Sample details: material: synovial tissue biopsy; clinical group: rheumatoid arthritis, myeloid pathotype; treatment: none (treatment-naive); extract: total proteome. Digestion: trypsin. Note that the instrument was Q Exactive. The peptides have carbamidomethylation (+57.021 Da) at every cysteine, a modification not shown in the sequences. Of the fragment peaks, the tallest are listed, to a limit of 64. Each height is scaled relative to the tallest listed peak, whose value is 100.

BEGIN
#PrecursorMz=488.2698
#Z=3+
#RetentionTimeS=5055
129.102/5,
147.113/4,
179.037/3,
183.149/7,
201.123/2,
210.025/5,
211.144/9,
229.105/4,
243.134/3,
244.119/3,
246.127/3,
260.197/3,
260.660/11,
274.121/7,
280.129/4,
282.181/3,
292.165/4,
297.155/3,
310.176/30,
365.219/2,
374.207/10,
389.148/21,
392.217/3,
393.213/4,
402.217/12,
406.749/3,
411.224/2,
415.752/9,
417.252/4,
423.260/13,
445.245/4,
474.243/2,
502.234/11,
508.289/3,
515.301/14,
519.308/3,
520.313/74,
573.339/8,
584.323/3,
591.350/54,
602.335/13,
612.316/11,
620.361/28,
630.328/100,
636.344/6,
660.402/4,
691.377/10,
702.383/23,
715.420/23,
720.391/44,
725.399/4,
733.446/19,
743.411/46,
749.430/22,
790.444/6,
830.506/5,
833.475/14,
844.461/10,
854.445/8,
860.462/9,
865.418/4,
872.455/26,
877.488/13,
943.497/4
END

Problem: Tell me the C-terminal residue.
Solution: Lysine, written K.

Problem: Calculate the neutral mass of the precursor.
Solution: Applying (m/z − 1.00728) × 3 yields 1461.788 Da.

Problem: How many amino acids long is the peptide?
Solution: 12 residues long.

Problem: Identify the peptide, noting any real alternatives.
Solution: KICLDLQ[Deamidated]APLYK, probability 0.99

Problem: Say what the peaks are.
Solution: 630.328 is b5 | 520.313 is y4 | 591.350 is y5 | 743.411 is b6 | 720.391 is y6 | 310.176 is y2 | 872.455 is b7 | 715.420 is a6 | 389.148 is internal-CLD | 515.301 is b4 | 833.475 is y7 | 602.335 is a5 | 423.260 is y3 | 402.217 is b3 | 260.660 is y4^2+ | 502.234 is internal-ICLD | 612.316 is b5-18 | 844.461 is a7 | 374.207 is internal-PLY | 211.144 is internal-PL | 854.445 is b7-18 | 183.149 is internal-PL-28 | 274.121 is internal-IC | 129.102 is y1-18 | 725.399 is b6-18 | 445.245 is internal-APLY | 943.497 is b8 | 147.113 is y1 | 292.165 is y2-18 | 246.127 is internal-IC-28 | 282.181 is internal-APL | 243.134 is internal-LQ[Deamidated] | 411.224 is internal-LQ[Deamidated]AP

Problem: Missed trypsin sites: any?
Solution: Cleavage did not occur after K1; the total is 1.

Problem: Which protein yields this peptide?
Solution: Platelet factor 4 (PF4, P02776), residues 81 to 92.